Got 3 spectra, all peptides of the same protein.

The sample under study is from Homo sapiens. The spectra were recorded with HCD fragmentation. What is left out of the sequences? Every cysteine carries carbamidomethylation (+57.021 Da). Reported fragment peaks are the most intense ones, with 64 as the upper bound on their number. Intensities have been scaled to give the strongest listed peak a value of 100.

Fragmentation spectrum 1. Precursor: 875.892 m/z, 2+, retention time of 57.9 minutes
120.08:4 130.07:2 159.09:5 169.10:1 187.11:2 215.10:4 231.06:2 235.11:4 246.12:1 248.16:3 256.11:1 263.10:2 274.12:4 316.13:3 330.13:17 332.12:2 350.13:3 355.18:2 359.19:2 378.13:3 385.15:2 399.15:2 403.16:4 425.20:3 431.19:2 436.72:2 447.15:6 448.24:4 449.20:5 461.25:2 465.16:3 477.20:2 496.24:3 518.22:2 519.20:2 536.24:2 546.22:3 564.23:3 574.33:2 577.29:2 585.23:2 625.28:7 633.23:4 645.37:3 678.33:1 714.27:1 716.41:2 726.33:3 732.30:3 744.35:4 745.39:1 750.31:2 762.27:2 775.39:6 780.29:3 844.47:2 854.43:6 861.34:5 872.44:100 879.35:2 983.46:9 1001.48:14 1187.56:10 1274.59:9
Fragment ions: y2 (248.16), y4 (448.24), y5 (577.29), y6 (678.33), y7 (775.39), y8 (872.44), y8^2 (436.72), y9 (1001.48), y10 (1187.56), y11 (1274.59), b2 (215.10), b3 (330.13), b4 (477.20), b5 (564.23), b6 (750.31), b7 (879.35), y3-H2O (359.19), y8-H2O (854.43), y9-H2O (983.46), b5-H2O (546.22), b6-H2O (732.30), b7-H2O (861.34), a2 (187.11), a4 (449.20), a5 (536.24), DD internal (231.06), FS internal (235.11), SW-CO internal (246.12), SW-H2O internal (256.11), DF internal (263.10), SW internal (274.12), WE internal (316.13), DFS-H2O internal (332.12), DFS internal (350.13), DDF internal (378.13), SWE-H2O internal (385.15), SWE internal (403.16), EPPT internal (425.20), DDFS internal (465.16), PPTEA internal (496.24), PPTEAE internal (625.28), imm F (120.08), imm W (159.09)
Candidates:
* VDDFSWEPPTEAETK (confidence 99%)

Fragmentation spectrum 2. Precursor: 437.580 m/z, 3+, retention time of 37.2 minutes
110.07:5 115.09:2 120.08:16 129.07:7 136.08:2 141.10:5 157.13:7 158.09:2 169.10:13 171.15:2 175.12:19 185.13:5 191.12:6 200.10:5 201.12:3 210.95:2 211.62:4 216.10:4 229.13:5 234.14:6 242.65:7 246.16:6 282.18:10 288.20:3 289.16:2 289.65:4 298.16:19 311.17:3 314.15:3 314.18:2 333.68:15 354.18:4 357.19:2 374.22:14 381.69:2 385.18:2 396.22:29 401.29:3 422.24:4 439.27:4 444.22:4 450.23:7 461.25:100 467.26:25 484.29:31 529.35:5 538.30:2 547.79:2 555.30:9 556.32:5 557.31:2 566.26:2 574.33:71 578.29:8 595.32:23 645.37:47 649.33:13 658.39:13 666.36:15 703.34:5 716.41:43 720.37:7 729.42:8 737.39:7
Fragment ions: y1 (175.12), y2 (246.16), y3 (374.22), y4 (461.25), y5 (574.33), y6 (645.37), y7 (716.41), b2 (169.10), b3 (282.18), b4 (396.22), b5 (467.26), b6 (595.32), b7 (666.36), b8 (737.39), y1-NH3 (158.09), y2-NH3 (229.13), y3-NH3 (357.19), y4-NH3 (444.22), y5-H2O (556.32), y5-NH3 (557.31), y6-H2O^2 (314.18), b5-NH3 (450.23), b6-NH3 (578.29), b7-NH3 (649.33), b8-NH3 (720.37), a2 (141.10), a5 (439.27), AL-CO internal (157.13), AL internal (185.13), AQ internal (200.10), LS internal (201.12), SQ internal (216.10), NAQ internal (314.15), NAQA internal (385.18)
Candidates:
* PALNAQAALSQAR (confidence 99%)

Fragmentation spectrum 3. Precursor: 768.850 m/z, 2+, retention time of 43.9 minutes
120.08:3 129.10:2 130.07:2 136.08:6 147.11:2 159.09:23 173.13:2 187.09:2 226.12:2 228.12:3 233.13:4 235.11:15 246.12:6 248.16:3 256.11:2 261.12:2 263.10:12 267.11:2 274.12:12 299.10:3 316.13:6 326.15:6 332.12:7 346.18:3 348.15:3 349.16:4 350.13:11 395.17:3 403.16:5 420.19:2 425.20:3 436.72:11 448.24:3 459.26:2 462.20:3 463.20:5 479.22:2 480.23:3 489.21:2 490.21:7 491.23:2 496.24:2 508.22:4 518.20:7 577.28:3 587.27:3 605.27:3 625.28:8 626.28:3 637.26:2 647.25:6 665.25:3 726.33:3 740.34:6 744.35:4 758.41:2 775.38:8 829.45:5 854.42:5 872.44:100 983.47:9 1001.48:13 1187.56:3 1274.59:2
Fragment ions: y1 (147.11), y2 (248.16), y4 (448.24), y5 (577.28), y7 (775.38), y8 (872.44), y8^2 (436.72), y9 (1001.48), y10 (1187.56), y11 (1274.59), b2 (263.10), b3 (350.13), b5 (665.25), y1-H2O (129.10), y8-H2O (854.42), y9-H2O (983.47), b3-H2O (332.12), b4-H2O (518.20), b5-H2O (647.25), a2 (235.11), a5 (637.26), SW-CO internal (246.12), SW-H2O internal (256.11), SW internal (274.12), WE internal (316.13), SWE internal (403.16), EPPT internal (425.20), PPTEA internal (496.24), PPTEAE internal (625.28), imm F (120.08), imm W (159.09)
Candidates:
* DFSWEPPTEAETK (confidence 99%)

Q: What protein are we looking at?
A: Protein ZNRD2 (ZNRD2, O60232).

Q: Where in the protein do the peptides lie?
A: VDDFSWEPPTEAETK (8-22), DFSWEPPTEAETK (10-22), PALNAQAALSQAR (85-97).

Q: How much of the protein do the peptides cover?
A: Covered: 28 of 199 residues = 14%.